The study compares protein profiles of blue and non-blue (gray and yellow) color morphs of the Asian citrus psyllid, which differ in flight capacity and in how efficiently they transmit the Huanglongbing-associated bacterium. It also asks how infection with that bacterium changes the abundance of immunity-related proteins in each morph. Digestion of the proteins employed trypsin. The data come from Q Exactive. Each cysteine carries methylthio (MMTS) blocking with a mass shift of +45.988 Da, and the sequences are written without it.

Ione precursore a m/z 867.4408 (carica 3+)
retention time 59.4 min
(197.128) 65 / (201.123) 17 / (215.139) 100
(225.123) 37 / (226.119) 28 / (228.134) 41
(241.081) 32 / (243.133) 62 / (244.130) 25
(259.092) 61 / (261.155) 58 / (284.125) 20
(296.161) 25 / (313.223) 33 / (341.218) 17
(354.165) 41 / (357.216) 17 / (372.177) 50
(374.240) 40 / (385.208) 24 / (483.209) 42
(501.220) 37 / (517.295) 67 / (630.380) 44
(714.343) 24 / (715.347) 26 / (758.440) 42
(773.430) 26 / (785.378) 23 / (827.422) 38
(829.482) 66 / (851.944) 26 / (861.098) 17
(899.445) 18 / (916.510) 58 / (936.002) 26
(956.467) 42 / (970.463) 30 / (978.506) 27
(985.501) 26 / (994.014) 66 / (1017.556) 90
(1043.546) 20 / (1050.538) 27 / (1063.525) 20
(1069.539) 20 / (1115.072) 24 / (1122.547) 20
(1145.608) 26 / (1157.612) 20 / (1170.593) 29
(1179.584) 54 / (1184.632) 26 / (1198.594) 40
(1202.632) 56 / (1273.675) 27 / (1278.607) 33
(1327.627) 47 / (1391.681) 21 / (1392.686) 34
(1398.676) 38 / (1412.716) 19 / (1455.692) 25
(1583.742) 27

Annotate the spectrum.
215.14 = a2; 225.12 = b2-H2O; 228.13 = int LN; 241.08 = int EE-H2O; 243.13 = b2; 244.13 = y2-NH3; 259.09 = int EE; 261.16 = y2; 354.17 = b3-H2O; 357.22 = y3-NH3; 372.18 = b3; 374.24 = y3; 385.21 = int QIE(+14.02); 483.21 = b4-H2O; 501.22 = b4; 517.30 = y4; 630.38 = y5; 758.44 = y6; 829.48 = y7; 916.51 = y8; 956.47 = b8; 985.50 = y19-NH3++; 994.01 = y19++; 1017.56 = y9; 1050.54 = y20++; 1069.54 = b9; 1115.07 = y21++; 1145.61 = y11; 1170.59 = b22++; 1179.58 = y22++; 1184.63 = y12-H2O; 1198.59 = b10; 1202.63 = y12; 1273.68 = y13; 1327.63 = b11; 1398.68 = b12; 1455.69 = b13; 1583.74 = b15

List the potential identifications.
ELEELGERLEEAGGATSAQIE(+14.02)LNK
ID confidence: 90%

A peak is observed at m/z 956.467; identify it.
m/z 956.467 is due to b8, that is, the first 8 residues (ELEELGER), charge 1+.